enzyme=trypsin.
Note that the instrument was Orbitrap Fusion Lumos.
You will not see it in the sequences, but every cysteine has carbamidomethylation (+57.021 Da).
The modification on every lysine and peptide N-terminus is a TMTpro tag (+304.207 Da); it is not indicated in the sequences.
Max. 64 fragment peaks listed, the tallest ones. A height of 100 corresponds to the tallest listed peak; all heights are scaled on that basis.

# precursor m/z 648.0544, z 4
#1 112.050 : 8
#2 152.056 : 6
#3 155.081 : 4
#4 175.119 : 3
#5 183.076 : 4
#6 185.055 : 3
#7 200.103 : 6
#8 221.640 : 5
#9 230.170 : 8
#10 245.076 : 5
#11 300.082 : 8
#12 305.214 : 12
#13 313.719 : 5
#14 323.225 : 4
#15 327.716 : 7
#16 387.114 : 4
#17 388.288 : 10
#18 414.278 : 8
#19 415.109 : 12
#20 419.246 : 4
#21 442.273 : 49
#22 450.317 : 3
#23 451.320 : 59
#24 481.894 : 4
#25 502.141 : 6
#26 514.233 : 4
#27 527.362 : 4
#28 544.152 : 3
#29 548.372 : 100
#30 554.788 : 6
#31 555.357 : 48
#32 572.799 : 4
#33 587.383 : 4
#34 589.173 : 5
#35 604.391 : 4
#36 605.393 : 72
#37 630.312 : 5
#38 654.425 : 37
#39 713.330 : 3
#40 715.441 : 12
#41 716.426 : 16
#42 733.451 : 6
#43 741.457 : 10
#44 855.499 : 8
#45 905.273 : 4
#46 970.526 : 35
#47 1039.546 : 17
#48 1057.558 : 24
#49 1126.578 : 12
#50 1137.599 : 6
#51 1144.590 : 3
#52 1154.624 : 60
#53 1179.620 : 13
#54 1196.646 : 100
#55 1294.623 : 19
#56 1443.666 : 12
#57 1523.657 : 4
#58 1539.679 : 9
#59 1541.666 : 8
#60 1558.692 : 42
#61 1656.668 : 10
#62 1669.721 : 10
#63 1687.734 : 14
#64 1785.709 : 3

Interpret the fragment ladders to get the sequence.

Precursor at m/z 648.0544 and 4+, hence neutral mass 2588.188 Da.

y series, C-terminal residue first, counted from water plus a proton (19.018):
y1 451.320: +432.302 = K(+304.21)
y2 548.372: +97.052 = P
y3 605.393: +57.021 = G
y4 733.451: +128.058 = Q
How far from the last y ion to MH+? 1855.74 = an unresolved gap

b-ion ladder, read starting at the N-terminus, from a single proton (1.007):
b1 442.273: +441.266 = H with the terminal +304.21
b2 555.357: +113.084 = L/I
b3 654.425: +99.068 = V
b4 741.457: +87.032 = S
b5 855.499: +114.042 = N
b6 970.526: +115.027 = D
b7 1057.558: +87.032 = S
b8 1144.590: +87.032 = S
b 1656.668: +512.078 = an unresolved gap
b 1785.709: +129.041 = E

Given the precursor mass, the b ion at 1785.709 and the y ion at 733.451 break bonds that are 71.04 apart: A

What the steps support is HLVSNDSS[512.078]EAQGPK; they leave the rest open. Each L may be isoleucine.

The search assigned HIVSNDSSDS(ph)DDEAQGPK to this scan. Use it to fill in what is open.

Gap 512.078 -> DS(ph)DD (512.079)
The whole peptide comes to 2588.189 Da, against 2588.188 measured.

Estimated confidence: 99%
Matched peaks:
451.32 → y1
548.37 → y2
605.39 → y3
733.45 → y4
442.27 → b1
221.64 → b1^2
555.36 → b2
654.43 → b3
327.72 → b3^2
741.46 → b4
855.50 → b5
970.53 → b6
1057.56 → b7
1144.59 → b8
572.80 → b8^2
630.31 → b9^2
1656.67 → b12
1785.71 → b13
587.38 → y3-H2O
715.44 → y4-H2O
716.43 → y4-NH3
419.25 → b5-H2O^2
1039.55 → b7-H2O
1126.58 → b8-H2O
1443.67 → b11-H3PO4
1558.69 → b12-H3PO4
1687.73 → b13-H3PO4
414.28 → a1
527.36 → a2
155.08 → int. GP
200.10 → int. AQ
245.08 → int. DE
305.21 → whole tag